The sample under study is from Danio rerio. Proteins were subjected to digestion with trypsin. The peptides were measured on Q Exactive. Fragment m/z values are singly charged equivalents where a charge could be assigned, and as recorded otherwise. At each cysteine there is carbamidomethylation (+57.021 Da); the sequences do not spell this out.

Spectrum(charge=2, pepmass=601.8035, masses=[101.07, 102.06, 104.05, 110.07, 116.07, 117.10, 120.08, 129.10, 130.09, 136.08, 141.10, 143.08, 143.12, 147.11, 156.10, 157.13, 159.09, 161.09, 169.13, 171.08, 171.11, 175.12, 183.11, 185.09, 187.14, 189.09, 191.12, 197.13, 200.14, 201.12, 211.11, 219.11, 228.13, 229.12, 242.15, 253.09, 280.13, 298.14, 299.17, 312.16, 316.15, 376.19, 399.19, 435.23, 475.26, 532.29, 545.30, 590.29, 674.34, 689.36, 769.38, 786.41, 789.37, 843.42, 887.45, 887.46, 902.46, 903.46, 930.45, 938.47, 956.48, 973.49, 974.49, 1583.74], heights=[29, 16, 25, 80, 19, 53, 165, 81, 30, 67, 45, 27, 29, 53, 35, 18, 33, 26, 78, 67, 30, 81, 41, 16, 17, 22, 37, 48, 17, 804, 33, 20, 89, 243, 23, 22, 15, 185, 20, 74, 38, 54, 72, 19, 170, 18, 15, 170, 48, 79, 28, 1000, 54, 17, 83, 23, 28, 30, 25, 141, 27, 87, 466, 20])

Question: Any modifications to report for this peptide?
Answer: No modifications to list.

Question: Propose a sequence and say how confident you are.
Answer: DISTPVDVSNR
How sure: 0.99

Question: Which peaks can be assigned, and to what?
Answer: 161.09 [internal-ST-CO]; 169.13 [internal-PV-CO]; 171.08 [internal-ST-H2O]; 175.12 [y1]; 189.09 [internal-ST]; 197.13 [internal-PV]; 201.12 [a2]; 211.11 [b2-H2O]; 229.12 [b2]; 298.14 [b3-H2O]; 312.16 [internal-PVD]; 316.15 [b3]; 376.19 [y3]; 399.19 [b4-H2O]; 435.23 [y8-H2O(2+)]; 475.26 [y4]; 590.29 [y5]; 689.36 [y6]; 769.38 [y7-NH3]; 786.41 [y7]; 887.46 [y8]; 956.48 [y9-H2O]; 974.49 [y9]

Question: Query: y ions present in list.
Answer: y1, y3, y4, y5, y6, y7, y8 and y9.

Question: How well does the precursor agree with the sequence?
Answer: Calculated m/z: 601.8042; error: -1.2 ppm.